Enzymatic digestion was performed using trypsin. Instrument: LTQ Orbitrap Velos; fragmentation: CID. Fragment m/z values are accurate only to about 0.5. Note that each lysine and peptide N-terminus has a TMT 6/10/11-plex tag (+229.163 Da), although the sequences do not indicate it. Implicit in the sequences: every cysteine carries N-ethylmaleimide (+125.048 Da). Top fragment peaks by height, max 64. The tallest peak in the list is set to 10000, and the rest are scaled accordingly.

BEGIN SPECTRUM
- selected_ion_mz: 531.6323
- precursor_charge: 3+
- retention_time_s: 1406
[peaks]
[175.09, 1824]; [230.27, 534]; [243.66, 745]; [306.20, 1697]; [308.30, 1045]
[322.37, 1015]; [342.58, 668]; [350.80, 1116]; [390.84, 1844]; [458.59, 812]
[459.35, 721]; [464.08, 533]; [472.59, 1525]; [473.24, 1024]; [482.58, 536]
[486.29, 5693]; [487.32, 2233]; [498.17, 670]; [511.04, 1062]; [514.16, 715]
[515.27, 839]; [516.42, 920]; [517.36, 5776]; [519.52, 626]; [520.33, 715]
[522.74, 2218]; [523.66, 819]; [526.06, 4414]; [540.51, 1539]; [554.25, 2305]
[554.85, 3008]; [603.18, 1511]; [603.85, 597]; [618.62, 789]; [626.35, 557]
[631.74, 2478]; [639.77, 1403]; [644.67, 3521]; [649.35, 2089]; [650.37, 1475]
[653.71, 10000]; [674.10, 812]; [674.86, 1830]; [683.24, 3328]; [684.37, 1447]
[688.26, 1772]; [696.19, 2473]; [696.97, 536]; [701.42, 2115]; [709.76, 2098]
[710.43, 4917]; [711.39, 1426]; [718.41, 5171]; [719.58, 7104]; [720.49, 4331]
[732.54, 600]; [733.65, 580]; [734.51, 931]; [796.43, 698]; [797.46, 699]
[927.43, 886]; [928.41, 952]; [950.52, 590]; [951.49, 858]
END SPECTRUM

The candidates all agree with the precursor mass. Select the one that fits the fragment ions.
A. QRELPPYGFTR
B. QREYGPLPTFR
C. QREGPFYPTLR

Option C. The b and y ion matches total 7 for A, 8 for B and 17 for C.

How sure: confident, 99%
What each peak is:
175.09: y1
486.29: y4
243.66: y4^2
649.35: y5
796.43: y6
950.52: y8
540.51: y9^2
618.62: y10^2
514.16: b2
322.37: b3^2
350.80: b4^2
797.46: b5
473.24: b6^2
554.25: b7^2
603.18: b8^2
653.71: b9^2
709.76: b10^2
626.35: b3-NH3
526.06: parent-H2O^3
487.32: y4 M+1